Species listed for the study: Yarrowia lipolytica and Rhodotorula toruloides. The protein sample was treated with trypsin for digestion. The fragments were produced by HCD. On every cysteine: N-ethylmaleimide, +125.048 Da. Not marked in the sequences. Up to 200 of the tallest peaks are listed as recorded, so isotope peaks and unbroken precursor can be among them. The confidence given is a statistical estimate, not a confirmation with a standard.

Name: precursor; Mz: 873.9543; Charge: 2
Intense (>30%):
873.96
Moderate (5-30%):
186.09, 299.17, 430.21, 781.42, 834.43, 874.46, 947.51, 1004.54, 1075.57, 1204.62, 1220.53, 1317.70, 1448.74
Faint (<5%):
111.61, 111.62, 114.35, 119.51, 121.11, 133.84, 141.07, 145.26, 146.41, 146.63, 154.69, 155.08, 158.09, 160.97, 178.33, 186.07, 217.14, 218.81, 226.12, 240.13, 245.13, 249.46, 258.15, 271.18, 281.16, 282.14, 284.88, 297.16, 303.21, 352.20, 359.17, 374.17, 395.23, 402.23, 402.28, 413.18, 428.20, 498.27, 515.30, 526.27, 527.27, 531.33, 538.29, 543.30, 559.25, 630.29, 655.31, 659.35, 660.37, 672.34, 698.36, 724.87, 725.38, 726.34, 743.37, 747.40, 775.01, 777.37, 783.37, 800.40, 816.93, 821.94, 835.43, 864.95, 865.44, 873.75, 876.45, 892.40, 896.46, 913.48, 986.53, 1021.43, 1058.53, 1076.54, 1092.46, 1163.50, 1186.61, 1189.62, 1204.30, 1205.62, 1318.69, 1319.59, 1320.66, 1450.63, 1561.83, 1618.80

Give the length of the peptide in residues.
16 residues in total.

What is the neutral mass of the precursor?
1745.894 Da. Working: subtract the proton mass 1.00728 from the m/z, then multiply by 2.

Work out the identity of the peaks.
* 303.21 = y2
* 402.28 = y3
* 531.33 = y4
* 660.37 = y5
* 747.40 = y6
* 834.43 = y7
* 947.51 = y8
* 1004.54 = y9
* 1075.57 = y10
* 538.29 = y10^2+
* 1204.62 = y11
* 1317.70 = y12
* 659.35 = y12^2+
* 1448.74 = y13
* 724.87 = y13^2+
* 1561.83 = y14
* 781.42 = y14^2+
* 816.93 = y15^2+
* 186.09 = b2
* 299.17 = b3
* 430.21 = b4
* 543.30 = b5
* 672.34 = b6
* 743.37 = b7
* 800.40 = b8
* 913.48 = b9
* 986.53 = y9-18
* 1186.61 = y11-18
* 281.16 = b3-18
* 282.14 = b3-17
* 413.18 = b4-17
* 526.27 = b5-17
* 655.31 = b6-17
* 726.34 = b7-17
* 783.37 = b8-17
* 158.09 = a2
* 271.18 = a3
* 515.30 = a5
* 864.95 = precursor-18^2+
* 873.96 = precursor^2+
* 217.14 = int LM-28
* 240.13 = int GLS-18
* 245.13 = int LM
* 258.15 = int GLS
* 374.17 = int MLE
* 725.38 = y13^2+ M+1
* 835.43 = y7 M+1
* 865.44 = precursor-18^2+ M+1
* 874.46 = precursor^2+ M+1
* 1205.62 = y11 M+1
* 1318.69 = y12 M+1

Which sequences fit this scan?
NALMLEAGLSSEEVRK
Chance of being right: 0.99
Probably mixed in: GPAAMVGAAEDASNGSWR (2+), giving b2 155.08, b3 226.12, b4 297.16, b6 527.27, y7 777.37, y9 1021.43, y11 1163.50, y12 1220.53, y13 1319.59